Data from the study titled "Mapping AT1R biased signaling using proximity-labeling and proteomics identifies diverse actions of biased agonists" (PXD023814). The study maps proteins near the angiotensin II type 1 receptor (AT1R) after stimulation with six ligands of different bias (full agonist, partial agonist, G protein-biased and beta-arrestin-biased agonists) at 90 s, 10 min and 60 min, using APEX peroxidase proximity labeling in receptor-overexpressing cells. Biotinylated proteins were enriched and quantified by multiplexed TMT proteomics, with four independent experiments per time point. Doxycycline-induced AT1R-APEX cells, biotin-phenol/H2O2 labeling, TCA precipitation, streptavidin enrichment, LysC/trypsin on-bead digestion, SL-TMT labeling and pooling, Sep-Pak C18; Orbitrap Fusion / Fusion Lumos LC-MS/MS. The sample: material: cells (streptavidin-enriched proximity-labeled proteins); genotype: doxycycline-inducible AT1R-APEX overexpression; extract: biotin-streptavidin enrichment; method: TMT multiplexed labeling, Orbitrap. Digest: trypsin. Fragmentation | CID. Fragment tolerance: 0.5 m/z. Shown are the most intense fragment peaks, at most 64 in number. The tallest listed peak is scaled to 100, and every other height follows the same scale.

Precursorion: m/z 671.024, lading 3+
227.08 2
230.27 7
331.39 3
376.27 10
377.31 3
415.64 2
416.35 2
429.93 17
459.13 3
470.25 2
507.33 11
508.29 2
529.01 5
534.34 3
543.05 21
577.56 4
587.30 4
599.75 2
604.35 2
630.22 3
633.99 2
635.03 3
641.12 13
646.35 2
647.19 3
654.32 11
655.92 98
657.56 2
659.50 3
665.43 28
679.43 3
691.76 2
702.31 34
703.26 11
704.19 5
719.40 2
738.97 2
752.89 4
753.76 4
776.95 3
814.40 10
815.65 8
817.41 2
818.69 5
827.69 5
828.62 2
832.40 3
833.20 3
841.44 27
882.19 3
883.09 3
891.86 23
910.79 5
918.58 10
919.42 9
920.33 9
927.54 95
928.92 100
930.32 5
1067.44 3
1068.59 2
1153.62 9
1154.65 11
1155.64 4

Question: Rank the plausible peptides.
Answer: [+229.1629]-TQQDRPEIC[+57.0215]FMK[+229.1629]
Posterior probability: 99%

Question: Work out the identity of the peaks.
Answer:
- y1, 376.27
- y1 isotope, 377.31
- b5 2+, 429.93
- b2, 459.13
- y2, 507.33
- y2 isotope, 508.29
- y6 2+, 529.01
- b7 2+, 543.05
- b3, 587.30
- y8-H2O 2+, 646.35
- y3, 654.32
- b9 2+, 679.43
- b4, 702.31
- b4 isotope, 703.26
- b10 2+, 752.89
- y10 2+, 776.95
- y4, 814.40
- y5, 927.54
- y7, 1153.62

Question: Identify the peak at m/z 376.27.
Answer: For m/z 376.27, the assignment is y1: the last residue (K), charge 1+.

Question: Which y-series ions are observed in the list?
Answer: y1, y2, y3, y4, y5, y6, y7 and y10.

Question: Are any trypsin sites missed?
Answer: It has none.

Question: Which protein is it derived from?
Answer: Calcium-transporting ATPase type 2C member 1 (ATP2C1, P98194), residues 469 to 480.